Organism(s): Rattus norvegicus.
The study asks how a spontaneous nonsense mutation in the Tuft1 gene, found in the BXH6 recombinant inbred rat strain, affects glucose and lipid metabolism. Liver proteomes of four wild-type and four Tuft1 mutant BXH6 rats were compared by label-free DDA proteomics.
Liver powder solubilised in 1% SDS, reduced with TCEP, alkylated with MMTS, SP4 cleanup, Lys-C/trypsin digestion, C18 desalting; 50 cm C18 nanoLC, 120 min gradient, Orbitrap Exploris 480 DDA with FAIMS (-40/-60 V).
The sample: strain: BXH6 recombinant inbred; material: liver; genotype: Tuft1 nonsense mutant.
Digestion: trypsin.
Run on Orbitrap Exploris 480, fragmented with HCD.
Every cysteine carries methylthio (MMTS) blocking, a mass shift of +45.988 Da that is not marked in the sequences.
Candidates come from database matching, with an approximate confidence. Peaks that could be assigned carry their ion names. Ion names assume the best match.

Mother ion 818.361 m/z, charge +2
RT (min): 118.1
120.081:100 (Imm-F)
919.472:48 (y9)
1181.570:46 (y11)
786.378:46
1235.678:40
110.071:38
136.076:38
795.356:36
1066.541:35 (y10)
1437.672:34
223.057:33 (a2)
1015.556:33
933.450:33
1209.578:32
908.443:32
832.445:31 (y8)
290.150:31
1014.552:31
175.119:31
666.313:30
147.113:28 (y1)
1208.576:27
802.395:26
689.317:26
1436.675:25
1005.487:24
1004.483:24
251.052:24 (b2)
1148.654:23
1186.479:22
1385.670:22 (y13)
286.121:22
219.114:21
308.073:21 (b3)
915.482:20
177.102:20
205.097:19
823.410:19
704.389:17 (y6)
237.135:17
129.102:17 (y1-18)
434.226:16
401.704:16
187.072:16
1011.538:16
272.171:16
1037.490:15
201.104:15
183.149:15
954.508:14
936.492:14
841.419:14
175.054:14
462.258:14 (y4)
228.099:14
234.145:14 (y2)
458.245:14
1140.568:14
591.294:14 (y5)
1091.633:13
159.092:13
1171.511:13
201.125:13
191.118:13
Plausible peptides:
#1 TCGFDFSGALEDISK [99%]
Chemical formula: C70H106N16O25S2 | Calculated mass: 1634.6956 Da | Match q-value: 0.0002 | Order taken from the database: T1-C2, G8-A9, D12-I13
Further peaks fit a co-eluting peptide: EHWVHILVPMGFAFGYYLDR (3+), giving y1 175.12, b5 689.32, y6 786.38, b6 802.40, b7 915.48, y7 933.45, y8 1004.48, b8 1014.55, y10 1208.58, y12 1436.68